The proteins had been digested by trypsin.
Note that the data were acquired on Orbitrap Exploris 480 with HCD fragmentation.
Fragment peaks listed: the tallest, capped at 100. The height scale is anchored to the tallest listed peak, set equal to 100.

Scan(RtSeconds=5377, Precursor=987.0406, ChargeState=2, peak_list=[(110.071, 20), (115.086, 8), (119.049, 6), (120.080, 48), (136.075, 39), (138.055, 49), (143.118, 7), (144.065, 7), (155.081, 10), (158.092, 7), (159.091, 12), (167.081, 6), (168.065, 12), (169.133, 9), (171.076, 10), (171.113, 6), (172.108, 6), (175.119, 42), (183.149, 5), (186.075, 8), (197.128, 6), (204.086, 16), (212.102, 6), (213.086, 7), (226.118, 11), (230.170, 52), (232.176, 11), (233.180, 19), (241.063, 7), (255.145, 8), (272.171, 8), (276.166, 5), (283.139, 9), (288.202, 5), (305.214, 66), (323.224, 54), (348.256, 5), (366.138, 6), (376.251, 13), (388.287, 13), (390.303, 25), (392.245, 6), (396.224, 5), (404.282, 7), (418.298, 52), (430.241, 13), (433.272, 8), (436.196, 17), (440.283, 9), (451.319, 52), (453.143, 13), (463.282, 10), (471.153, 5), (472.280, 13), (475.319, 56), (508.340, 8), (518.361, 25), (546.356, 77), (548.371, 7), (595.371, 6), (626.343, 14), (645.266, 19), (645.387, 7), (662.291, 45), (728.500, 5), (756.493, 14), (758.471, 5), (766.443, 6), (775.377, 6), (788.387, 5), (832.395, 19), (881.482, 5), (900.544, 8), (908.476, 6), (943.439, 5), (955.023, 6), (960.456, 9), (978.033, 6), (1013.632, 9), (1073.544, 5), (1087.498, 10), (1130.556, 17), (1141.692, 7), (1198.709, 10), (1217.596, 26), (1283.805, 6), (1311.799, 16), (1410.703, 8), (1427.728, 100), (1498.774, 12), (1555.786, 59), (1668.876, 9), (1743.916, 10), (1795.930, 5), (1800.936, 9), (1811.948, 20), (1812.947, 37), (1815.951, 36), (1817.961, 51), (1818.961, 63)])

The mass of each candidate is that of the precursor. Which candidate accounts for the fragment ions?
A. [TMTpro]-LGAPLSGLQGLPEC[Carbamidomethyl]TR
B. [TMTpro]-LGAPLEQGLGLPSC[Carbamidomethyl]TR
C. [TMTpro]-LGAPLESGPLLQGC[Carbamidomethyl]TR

The answer is [TMTpro]-LGAPLSGLQGLPEC[Carbamidomethyl]TR, option A. How many b and y ions match? 22 for A, 11 for B and 11 for C.

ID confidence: 0.99
Explained peaks:
y1-17 158.092
y1 175.119
internal GAP 226.118
y2 276.166
intact tag 305.214
a1 390.303
internal QGLP 396.224
b1 418.298
y3 436.196
b2 475.319
a3 518.361
b3 546.356
y5-17 645.266
y5 662.291
a5 728.500
b5 756.493
y6 775.377
y7 832.395
b7 900.544
y8 960.456
prec-18^2 978.033
b8 1013.632
y9 1073.544
y10 1130.556
b9 1141.692
b10 1198.709
y11 1217.596
a11 1283.805
b11 1311.799
y13-17 1410.703
y13 1427.728
y14 1498.774
y15 1555.786